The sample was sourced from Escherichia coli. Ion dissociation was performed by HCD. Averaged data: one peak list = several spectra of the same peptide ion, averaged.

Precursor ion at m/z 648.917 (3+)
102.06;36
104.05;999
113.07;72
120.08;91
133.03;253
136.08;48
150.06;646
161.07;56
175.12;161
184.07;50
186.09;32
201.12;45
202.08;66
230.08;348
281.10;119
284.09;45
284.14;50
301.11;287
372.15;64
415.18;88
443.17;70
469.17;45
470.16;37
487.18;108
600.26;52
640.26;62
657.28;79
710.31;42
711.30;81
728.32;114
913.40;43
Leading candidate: NDAADLGAAGGMGGMGGM[Oxidation]GGMM - tentative, 40%; NDAADLGAAGGMGGM[Oxidation]GGMGGMM - speculative, 25%; NDAADLGAAGGM[Oxidation]GGMGGMGGMM - speculative, 20%; NDAADLGAAGGMGGMGGMGGM[Oxidation]M - speculative, 5%
Same sequence; the site is what is uncertain.
Source protein: Chaperonin GroEL (groEL, P0A6F5) | Taxon: Escherichia coli
Peaks accounted for (best match):
imm(M): 104.05
y1: 150.06
internal-AGG: 186.09
a2: 202.08
b2: 230.08
y2: 281.10
b3-NH3: 284.09
b3: 301.11
b4: 372.15
b5-H2O: 469.17
b5-NH3: 470.16
b5: 487.18
b6: 600.26
b7-NH3: 640.26
b7: 657.28
b8-H2O: 710.31
b8-NH3: 711.30
b8: 728.32
b11: 913.40